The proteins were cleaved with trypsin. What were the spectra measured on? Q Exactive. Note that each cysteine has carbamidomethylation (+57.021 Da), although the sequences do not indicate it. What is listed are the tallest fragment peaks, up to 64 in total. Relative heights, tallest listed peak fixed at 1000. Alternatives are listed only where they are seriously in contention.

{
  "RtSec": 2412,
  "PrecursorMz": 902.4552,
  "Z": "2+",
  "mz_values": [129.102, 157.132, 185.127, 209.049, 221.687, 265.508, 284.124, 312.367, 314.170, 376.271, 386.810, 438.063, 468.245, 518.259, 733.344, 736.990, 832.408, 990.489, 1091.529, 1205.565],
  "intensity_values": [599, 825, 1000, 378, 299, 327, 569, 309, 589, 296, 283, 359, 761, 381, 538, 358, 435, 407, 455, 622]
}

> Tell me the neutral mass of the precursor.
That works out to 1802.896 Da: (m/z − 1.00728) × 2.

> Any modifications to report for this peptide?
No reportable modification.

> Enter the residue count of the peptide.
Peptide length = 17 residues.

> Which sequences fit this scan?
AIEATINTASVNTNQEK
Probability correct: 99%

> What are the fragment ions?
129.10,y1-H2O
157.13,a2
185.13,b2
314.17,b3
468.25,b5-H2O
518.26,y4
733.34,y6
832.41,y7
990.49,y9
1091.53,y10
1205.57,y11

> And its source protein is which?
Lipid/polyisoprenoid-binding YceI-like domain-containing protein (NITMOv2_4544, A0A0K2GIZ7), residues 74 to 90.

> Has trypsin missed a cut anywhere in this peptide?
The peptide contains none.

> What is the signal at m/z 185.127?
At m/z 185.127 the ion is b2, which denotes the first 2 residues (AI), charge 1+.